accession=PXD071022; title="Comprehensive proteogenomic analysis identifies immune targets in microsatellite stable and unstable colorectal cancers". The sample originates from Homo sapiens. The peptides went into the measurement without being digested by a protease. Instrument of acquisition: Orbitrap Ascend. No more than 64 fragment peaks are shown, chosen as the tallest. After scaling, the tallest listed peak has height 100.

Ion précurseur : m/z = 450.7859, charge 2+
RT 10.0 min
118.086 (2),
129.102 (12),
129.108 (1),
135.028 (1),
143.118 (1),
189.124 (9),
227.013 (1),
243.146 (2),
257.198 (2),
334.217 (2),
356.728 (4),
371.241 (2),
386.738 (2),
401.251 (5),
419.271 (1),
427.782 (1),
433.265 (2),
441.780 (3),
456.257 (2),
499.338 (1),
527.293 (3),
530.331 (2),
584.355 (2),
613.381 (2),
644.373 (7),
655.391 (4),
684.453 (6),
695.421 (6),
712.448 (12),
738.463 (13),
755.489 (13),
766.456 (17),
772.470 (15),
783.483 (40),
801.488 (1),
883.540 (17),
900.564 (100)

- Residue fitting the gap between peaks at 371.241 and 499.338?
  The difference is 128.097, which corresponds to lysine (K), residue mass 128.095.

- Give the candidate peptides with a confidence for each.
  KKNKGGVAV
Certainty: 0.99

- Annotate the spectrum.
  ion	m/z
y1	118.086
y2	189.124
KGG internal	243.146
b2	257.198
b7^2	356.728
b3	371.241
y8^2	386.738
parent-H2O^2	441.780
b4	499.338
y6	530.331
b6	613.381
y7	644.373
a7	684.453
b7-NH3	695.421
b7	712.448
a8	755.489
b8-NH3	766.456
y8	772.470
b8	783.483
parent	900.564